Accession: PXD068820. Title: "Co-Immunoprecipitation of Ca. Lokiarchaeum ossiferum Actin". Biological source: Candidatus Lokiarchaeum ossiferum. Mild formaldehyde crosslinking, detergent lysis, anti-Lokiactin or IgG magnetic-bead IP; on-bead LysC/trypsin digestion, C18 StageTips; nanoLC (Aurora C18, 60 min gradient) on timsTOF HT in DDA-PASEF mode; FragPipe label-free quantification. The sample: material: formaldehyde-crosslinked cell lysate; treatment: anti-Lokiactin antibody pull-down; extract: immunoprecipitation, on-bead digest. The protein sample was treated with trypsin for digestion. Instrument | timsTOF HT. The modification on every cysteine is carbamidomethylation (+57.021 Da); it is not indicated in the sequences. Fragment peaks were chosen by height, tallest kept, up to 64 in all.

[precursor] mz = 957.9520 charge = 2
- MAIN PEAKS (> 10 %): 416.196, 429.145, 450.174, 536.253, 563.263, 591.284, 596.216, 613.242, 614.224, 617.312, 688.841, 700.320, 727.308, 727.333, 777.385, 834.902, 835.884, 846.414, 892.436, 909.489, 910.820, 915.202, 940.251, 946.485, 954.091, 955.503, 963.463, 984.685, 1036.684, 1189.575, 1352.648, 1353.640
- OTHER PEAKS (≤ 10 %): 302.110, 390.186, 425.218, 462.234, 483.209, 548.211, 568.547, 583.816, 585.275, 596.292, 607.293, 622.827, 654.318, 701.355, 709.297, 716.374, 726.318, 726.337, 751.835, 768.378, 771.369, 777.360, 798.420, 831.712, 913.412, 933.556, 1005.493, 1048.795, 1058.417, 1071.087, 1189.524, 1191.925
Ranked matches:
1) MINGFYPSDISVEWEK [confident]
Elemental formula: C88H127N19O27S
Error: +1.3 ppm
Observed mass: 1913.889 Da
Specificity: one end was not made by the enzyme
Peak assignments: 1189.575 y10, 563.263 b5, 835.884 y14²⁺, 777.385 y6, 591.284 y4, 892.436 y15²⁺, 1352.648 y11, 416.196 b4, 462.234 y3, 726.337 b6, 1005.493 y8, 709.297 b6-NH3